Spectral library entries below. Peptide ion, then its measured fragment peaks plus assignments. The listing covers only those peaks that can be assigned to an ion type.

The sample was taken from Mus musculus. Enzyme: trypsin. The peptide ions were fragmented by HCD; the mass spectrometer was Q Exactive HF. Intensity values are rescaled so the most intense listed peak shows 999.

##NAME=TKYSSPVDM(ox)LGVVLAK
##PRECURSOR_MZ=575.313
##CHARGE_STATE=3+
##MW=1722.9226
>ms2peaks
129.102 / 999 (y1-H2O),
130.086 / 141 (y1-NH3),
136.076 / 387 (imm. Y),
147.113 / 235 (y1),
201.123 / 316 (y2-NH3),
212.139 / 51 (b2-H2O),
218.150 / 121 (y2),
230.149 / 101 (b2),
256.165 / 115 (internal-GVV),
312.155 / 78 (internal-PVD),
323.665 / 57 (b6-H2O²⁺),
331.233 / 129 (y3),
332.669 / 57 (b6²⁺),
430.301 / 110 (y4),
439.714 / 46 (b8²⁺),
459.190 / 55 (internal-PVDM(ox)),
529.371 / 64 (y5),
549.267 / 65 (b5-H2O),
567.275 / 137 (b5),
586.392 / 438 (y6),
699.478 / 199 (y7),
763.400 / 84 (b7),
803.441 / 130 (y15-NH3²⁺),
846.505 / 46 (y8),
961.545 / 155 (y9)
Estimated confidence: almost certain, 99%

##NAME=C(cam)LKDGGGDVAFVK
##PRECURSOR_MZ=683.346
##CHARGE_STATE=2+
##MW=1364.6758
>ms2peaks
120.081 / 303 (imm. F),
129.102 / 999 (y1-H2O),
130.086 / 205 (y1-NH3),
133.043 / 63 (a1),
147.113 / 425 (y1),
228.171 / 46 (y2-H2O),
246.127 / 766 (a2),
246.180 / 223 (y2),
256.111 / 32 (b2-H2O),
274.122 / 222 (b2),
318.181 / 33 (internal-VAF),
393.249 / 173 (y3),
402.170 / 34 (b8²⁺),
402.220 / 33 (b3),
451.703 / 133 (b9²⁺),
464.285 / 89 (y4),
487.224 / 69 (b10²⁺),
500.211 / 31 (b4-NH3),
517.240 / 122 (b4),
538.271 / 41 (y11-NH3²⁺),
546.785 / 263 (y11²⁺),
563.353 / 157 (y5),
674.339 / 71 (precursor-H2O²⁺),
792.423 / 39 (y8),
803.336 / 120 (b8),
849.447 / 283 (y9),
902.404 / 57 (b9),
946.460 / 79 (y10-H2O),
955.438 / 39 (b10-H2O),
964.472 / 477 (y10),
973.438 / 201 (b10),
1074.549 / 43 (y11-H2O),
1092.559 / 320 (y11),
1120.511 / 88 (b11),
1219.587 / 44 (b12)
Estimated confidence: almost certain, 99%